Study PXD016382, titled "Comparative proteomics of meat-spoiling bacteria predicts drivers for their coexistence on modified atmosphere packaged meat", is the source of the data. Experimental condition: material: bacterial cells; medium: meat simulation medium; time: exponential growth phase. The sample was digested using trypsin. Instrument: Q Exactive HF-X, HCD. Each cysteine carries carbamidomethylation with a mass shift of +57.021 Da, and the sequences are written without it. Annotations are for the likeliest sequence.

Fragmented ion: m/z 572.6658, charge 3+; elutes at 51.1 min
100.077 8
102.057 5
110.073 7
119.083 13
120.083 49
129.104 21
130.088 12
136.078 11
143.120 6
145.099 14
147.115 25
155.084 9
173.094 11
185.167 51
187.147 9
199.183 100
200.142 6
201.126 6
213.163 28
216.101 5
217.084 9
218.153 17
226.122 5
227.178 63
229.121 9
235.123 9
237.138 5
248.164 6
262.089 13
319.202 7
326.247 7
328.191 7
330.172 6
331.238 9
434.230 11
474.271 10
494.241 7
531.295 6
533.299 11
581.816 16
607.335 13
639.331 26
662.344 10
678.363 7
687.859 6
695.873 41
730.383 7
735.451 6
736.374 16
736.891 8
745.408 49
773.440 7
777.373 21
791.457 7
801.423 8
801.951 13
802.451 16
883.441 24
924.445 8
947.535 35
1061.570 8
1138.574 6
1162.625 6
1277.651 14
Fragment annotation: 199.183 = a2; 227.178 = b2; 185.167 = LV-CO internal; 745.408 = y13++; 120.083 = imm(F); 695.873 = y12++; 947.535 = y8; 213.163 = LV internal; 639.331 = y11++; 147.115 = y1; 129.104 = y1-H2O; 218.153 = y2; 802.451 = y14++ M+1; 581.816 = y10++; 1277.651 = y11; 801.951 = y14++; 130.088 = y1-NH3; 474.271 = y8++; 331.238 = y3; 229.121 = ID internal; 217.084 = DT internal; 736.891 = y13-NH3++; 1061.570 = y9; 326.247 = b3; 328.191 = VID internal; 730.383 = PDKFEL internal; 1162.625 = y10; 735.451 = y6; 531.295 = y9++; 200.142 = y2-H2O; 330.172 = IDT internal; 201.126 = y2-NH3; 216.101 = TN internal; 102.057 = imm(E)
Proposed sequence: ILVIDTNPDKFELAK, 99%
PTMs: none | Theoretical neutral mass: 1714.9505 Da | Precursor error: +14.6 ppm | Matched intensity: 70% | Organism: Carnobacterium maltaromaticum | Stretches of unproven order: P8-D9, K10-E12